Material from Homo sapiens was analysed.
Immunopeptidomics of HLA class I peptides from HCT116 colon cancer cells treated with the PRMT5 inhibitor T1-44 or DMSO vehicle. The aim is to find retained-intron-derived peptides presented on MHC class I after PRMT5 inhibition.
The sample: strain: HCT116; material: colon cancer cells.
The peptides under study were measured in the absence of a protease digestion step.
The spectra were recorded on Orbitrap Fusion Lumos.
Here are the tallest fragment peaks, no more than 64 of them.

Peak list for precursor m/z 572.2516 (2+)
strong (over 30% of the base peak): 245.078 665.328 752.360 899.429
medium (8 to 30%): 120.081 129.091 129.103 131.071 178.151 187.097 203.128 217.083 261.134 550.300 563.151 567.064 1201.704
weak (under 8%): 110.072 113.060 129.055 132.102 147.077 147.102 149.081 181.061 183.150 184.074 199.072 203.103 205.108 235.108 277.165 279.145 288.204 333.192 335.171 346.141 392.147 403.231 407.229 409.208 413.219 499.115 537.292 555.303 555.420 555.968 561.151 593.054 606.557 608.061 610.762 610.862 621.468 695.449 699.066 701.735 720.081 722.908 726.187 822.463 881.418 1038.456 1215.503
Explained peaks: y1 +L = 132.102 | y2 +R = 288.204 | y3 +D = 403.231 | y4 +F = 550.300 | y5 +D = 665.328 | y6 +S = 752.360 | y7 +F = 899.429 | b2 +DE = 245.078 | b3 +F = 392.147 | y7-H2O = 881.418 | a2 = 217.083 | internal FS = 235.108 | Imm-F = 120.081
Plausible peptides:
* DEFSDFDRL | 0.99
Modified residues: none; Formula: C50H70N12O19; Precursor mass error: +0.5 ppm; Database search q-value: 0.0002; From protein: Epsin-1 (EPN1, Q9Y6I3); Position in protein: 402-410; Species: Homo sapiens; Order taken from the database: D1-E2